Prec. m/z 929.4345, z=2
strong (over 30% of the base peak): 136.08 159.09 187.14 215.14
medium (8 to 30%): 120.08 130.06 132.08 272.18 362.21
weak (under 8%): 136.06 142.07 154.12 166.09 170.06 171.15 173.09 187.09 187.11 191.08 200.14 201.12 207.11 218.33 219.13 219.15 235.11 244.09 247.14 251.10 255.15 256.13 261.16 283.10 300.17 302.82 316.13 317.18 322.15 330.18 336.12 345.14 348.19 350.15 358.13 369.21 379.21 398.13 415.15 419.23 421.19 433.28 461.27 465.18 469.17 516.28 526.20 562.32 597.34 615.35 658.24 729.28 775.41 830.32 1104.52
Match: TIFVTAGDAGNGADYWIS
Assignment confidence: tentative
Could also be: none close
Observed mass: 1856.854 Da
Marked peaks: 120.08: imm(F); 136.08: imm(Y); 159.09: imm(W); 173.09: internal TA; 187.14: a2; 201.12: y2-H2O; 215.14: b2; 219.13: y2; 219.15: internal FV-CO; 244.09: internal AGD; 247.14: internal FV; 261.16: internal IF; 322.15: internal YW-CO; 330.18: internal FVT-H2O; 345.14: internal TAGD; 348.19: internal FVT; 350.15: internal YW; 358.13: internal DAGN; 362.21: b3; 419.23: internal FVTA; 461.27: b4; 562.32: b5; 615.35: b6-H2O; 1104.52: b12

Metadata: Experimental condition: material: conidial surface peptides (trypsin shaving); medium: potato dextrose agar. The enzyme used for digestion was trypsin. Instrument of acquisition: Q Exactive HF.